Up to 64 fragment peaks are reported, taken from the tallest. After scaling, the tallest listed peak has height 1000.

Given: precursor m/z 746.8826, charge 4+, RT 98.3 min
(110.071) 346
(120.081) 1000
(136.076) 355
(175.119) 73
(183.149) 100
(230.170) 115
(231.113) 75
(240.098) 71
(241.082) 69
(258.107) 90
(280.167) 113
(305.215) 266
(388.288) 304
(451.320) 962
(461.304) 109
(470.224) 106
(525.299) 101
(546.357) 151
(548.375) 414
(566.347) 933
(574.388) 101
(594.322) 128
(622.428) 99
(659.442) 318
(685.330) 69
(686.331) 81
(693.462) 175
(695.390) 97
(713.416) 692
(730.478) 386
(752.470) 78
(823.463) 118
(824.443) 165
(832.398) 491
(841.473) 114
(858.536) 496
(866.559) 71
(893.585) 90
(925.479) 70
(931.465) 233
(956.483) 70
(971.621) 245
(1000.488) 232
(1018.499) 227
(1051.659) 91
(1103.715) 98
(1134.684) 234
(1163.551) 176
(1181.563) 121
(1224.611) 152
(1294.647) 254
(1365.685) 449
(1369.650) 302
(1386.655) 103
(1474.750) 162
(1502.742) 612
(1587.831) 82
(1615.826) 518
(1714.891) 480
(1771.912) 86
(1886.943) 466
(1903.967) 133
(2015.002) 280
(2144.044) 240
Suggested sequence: (tmtpro)-GYC(cam)FVSYLAHLVGDQEQFDK(tmtpro) 99%
Molecular formula: C124[13C]14H204N28[15N]4O39S
Theoretical neutral mass: 2983.5035 Da
Explained intensity: 66%
Bond coverage: 18 of 19
Taxon: Rattus norvegicus
Observed mass: 2983.501 Da
Peaks accounted for: 451.320 [y_1] | 566.347 [y_2] | 713.416 [y_3] | 841.473 [y_4] | 525.299 [b_2] | 685.330 [b_3] | 832.398 [b_4] | 931.465 [b_5] | 1018.499 [b_6] | 1181.563 [b_7] | 1294.647 [b_8] | 1365.685 [b_9] | 1502.742 [b_10] | 1615.826 [b_11] | 1714.891 [b_12] | 1771.912 [b_13] | 1886.943 [b_14] | 2015.002 [b_15] | 2144.044 [b_16] | 823.463 [y_4-H2O] | 824.443 [y_4-NH3] | 1000.488 [b_6-H2O] | 1163.551 [b_7-H2O] | 1474.750 [a_10] | 1587.831 [a_11] | 240.098 [internal QE-H2O] | 258.107 [internal QE] | 110.071 [imm. H] | 120.081 [imm. F] | 136.076 [imm. Y] | 305.215 [whole tag]

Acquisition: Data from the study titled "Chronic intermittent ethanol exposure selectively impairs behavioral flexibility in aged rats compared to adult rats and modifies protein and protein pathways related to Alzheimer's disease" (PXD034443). The sample was taken from Rattus norvegicus. Enzyme: trypsin. Run on Q Exactive HF.